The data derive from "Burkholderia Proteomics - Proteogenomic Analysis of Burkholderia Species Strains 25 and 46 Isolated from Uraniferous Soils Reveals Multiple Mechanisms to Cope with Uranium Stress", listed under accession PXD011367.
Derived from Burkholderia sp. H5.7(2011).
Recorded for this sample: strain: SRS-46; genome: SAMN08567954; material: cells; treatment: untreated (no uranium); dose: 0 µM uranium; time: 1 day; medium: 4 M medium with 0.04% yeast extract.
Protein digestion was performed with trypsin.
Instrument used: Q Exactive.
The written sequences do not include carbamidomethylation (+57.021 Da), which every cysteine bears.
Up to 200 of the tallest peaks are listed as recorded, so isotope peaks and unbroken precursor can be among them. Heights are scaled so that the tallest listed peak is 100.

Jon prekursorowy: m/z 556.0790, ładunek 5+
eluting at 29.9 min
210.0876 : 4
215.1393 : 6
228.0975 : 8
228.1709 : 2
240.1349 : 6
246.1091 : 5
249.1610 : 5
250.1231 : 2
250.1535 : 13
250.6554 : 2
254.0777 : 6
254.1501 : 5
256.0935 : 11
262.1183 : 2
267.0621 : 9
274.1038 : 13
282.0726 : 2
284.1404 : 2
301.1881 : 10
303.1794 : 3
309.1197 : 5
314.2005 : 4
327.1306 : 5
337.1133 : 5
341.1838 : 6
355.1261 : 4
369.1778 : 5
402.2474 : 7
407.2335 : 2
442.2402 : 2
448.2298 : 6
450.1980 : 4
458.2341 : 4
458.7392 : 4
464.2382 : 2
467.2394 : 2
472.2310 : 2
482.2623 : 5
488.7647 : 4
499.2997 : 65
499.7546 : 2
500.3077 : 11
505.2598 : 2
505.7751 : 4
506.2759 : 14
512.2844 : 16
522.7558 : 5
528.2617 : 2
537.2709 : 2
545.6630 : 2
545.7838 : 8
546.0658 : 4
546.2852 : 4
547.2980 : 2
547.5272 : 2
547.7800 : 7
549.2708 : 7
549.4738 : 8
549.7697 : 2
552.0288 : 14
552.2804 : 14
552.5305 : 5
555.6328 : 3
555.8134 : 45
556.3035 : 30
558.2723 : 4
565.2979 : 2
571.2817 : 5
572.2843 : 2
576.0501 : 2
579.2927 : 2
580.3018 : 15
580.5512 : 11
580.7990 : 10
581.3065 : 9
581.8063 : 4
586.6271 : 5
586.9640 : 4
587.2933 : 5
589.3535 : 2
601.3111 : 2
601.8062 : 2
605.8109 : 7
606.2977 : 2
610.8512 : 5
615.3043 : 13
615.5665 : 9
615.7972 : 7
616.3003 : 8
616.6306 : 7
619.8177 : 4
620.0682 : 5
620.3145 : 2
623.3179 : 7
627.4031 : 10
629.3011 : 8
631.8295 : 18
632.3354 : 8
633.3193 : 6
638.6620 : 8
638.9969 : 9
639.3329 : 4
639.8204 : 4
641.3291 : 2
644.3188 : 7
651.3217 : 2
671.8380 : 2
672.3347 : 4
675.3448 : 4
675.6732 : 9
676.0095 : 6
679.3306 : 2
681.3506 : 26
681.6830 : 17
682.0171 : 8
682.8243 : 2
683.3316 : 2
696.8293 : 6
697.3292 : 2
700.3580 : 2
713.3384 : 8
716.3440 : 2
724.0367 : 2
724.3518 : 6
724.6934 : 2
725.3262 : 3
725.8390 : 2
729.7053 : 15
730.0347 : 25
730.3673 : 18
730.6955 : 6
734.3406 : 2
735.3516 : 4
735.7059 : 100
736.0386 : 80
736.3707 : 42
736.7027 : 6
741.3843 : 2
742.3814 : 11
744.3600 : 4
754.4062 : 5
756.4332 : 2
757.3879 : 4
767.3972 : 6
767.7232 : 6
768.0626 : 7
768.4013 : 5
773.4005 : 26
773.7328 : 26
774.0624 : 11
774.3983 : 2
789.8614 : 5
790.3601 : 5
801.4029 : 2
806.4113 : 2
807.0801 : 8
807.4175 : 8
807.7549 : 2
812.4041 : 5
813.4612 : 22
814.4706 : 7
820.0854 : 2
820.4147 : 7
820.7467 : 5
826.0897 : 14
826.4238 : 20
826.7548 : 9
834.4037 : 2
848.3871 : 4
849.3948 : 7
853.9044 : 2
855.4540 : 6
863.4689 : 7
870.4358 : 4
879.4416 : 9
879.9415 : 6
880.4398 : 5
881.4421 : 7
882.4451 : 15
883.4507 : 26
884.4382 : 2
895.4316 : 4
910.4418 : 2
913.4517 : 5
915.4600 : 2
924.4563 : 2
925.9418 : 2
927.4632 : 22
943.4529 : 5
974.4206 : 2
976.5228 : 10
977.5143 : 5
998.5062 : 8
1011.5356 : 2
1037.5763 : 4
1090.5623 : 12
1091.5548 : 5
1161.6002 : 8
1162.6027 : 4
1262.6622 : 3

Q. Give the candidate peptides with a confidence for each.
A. NADGTIYQRPFGGHTANYGEKPVQR
Posterior probability: 0.99
Close rivals: none found

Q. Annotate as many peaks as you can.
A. [(303.1794, "y2"), (402.2474, "y3"), (499.2997, "y4"), (250.1535, "y4^2"), (314.2005, "y5^2"), (756.4332, "y6"), (813.4612, "y7"), (407.2335, "y7^2"), (976.5228, "y8"), (488.7647, "y8^2"), (1090.5623, "y9"), (545.7838, "y9^2"), (1161.6002, "y10"), (1262.6622, "y11"), (631.8295, "y11^2"), (700.3580, "y12^2"), (467.2394, "y12^3"), (757.3879, "y14^2"), (505.2598, "y14^3"), (879.4416, "y16^2"), (586.6271, "y16^3"), (638.6620, "y17^3"), (681.3506, "y18^3"), (735.7059, "y19^3"), (773.4005, "y20^3"), (807.0801, "y21^3"), (826.0897, "y22^3"), (537.2709, "y9-NH3^2"), (623.3179, "y11-NH3^2"), (870.4358, "y16-H2O^2"), (215.1393, "int(TI)"), (256.0935, "int(DGT-H2O)"), (262.1183, "int(FGG)"), (274.1038, "int(DGT)"), (448.2298, "int(YQR)"), (450.1980, "int(TANY)"), (250.6554, "y4^2 M+1"), (500.3077, "y4 M+1"), (546.2852, "y9^2 M+1"), (586.9640, "y16^3 M+1"), (587.2933, "y16^3 M+2"), (632.3354, "y11^2 M+1"), (638.9969, "y17^3 M+1"), (639.3329, "y17^3 M+2"), (681.6830, "y18^3 M+1"), (682.0171, "y18^3 M+2"), (736.0386, "y19^3 M+1"), (736.3707, "y19^3 M+2"), (736.7027, "y19^3 M+3"), (773.7328, "y20^3 M+1"), (774.0624, "y20^3 M+2"), (774.3983, "y20^3 M+3"), (807.4175, "y21^3 M+1"), (807.7549, "y21^3 M+2"), (814.4706, "y7 M+1"), (826.4238, "y22^3 M+1"), (826.7548, "y22^3 M+2"), (879.9415, "y16^2 M+1"), (880.4398, "y16^2 M+2"), (1162.6027, "y10 M+1")]

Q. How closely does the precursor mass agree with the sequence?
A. Calculated m/z: 556.0768; error: +3.9 ppm.